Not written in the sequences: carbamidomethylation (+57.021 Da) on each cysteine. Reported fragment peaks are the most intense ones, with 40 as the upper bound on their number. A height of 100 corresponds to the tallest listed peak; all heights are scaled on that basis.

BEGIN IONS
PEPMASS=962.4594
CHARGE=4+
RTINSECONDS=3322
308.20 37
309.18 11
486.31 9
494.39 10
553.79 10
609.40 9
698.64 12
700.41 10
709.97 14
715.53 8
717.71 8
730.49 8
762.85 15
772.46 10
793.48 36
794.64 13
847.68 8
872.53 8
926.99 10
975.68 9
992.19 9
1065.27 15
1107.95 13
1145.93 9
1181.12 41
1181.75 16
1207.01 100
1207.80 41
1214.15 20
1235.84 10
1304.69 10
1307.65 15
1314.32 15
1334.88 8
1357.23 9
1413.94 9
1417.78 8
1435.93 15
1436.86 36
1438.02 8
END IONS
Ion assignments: 715.53 is y7, 1181.75 is y11, 709.97 is y20+++, 1107.95 is y21++, 1207.01 is y23++, 308.20 is b3, 793.48 is b8, 553.79 is b11++, 1235.84 is b12, 1435.93 is b14, 872.53 is b9-H2O, 1304.69 is b13-H2O, 1417.78 is b14-H2O, 794.64 is b8 iso1
Match: AHVPSGPFPDTESLPTSETGNSDVSRHESLGSPIGER
Match confidence: 90%
Formula: C162H252N48O61
Theoretical neutral mass: 3845.8093 Da
Error: -0.2 ppm
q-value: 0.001
Protein's organism: Ovis aries
Residues the ladder does not order: A1-V3, P4-F8, P9-T11, S13-L14, P15-T16, E18-R26, H27-L30, G31-R37

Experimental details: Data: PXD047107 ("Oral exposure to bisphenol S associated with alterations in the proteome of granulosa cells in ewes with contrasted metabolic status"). Sample species: Ovis aries. The study examines how chronic oral bisphenol S exposure (0 or 50 µg/kg/day) affects the granulosa cell proteome of ewes on restricted or well-fed diets, in a 2x2 design with 4 pooled biological replicates per group. Conditions of this sample: strain: Ile-de-France; material: granulosa cells from preovulatory follicles; fraction: gel band 3. Protease for the digest: trypsin. Source instrument: LTQ Orbitrap Velos. The fragment scans are low resolution (about ±0.5 m/z).